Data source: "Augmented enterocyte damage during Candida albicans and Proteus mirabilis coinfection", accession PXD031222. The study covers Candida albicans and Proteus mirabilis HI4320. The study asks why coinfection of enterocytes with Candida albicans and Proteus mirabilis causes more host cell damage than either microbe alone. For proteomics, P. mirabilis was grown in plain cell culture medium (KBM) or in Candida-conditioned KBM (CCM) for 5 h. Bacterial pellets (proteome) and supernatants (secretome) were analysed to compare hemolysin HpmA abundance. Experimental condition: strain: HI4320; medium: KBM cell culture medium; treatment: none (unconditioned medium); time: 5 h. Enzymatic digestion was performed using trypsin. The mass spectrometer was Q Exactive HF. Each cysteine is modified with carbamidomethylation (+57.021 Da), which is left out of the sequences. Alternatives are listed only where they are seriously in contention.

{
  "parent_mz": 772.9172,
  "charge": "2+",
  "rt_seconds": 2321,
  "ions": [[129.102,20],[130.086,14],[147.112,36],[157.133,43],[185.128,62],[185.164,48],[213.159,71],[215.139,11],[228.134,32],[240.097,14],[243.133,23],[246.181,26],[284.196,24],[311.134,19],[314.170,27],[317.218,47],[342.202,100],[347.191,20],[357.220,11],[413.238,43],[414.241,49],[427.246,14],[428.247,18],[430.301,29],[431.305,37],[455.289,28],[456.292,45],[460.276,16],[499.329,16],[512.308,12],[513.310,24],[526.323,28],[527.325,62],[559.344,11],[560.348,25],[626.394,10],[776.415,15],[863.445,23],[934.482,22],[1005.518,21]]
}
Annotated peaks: y1-H2O at 129.102; y1-NH3 at 130.086; y1 at 147.112; a2 at 157.133; b2 at 185.128; b3 at 284.196; int. LAE at 314.170; y3 at 347.191; y4 at 460.276; y8 at 776.415; y9 at 863.445; y10 at 934.482; y11 at 1005.518
Peptide candidates:
  AIVQQAASGSTALAEK, very strong, 99%
Elemental formula: C65H113N19O24 | Monoisotopic mass: 1543.8206 Da | Intensity explained: 29% | Bond coverage: 9 of 15 | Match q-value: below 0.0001 | From protein: Pyrroline-5-carboxylate reductase (proC, B4EUR7) | Residues: 203-218 | Order not shown by the fragments: A1-I2, G9-A12, A14-E15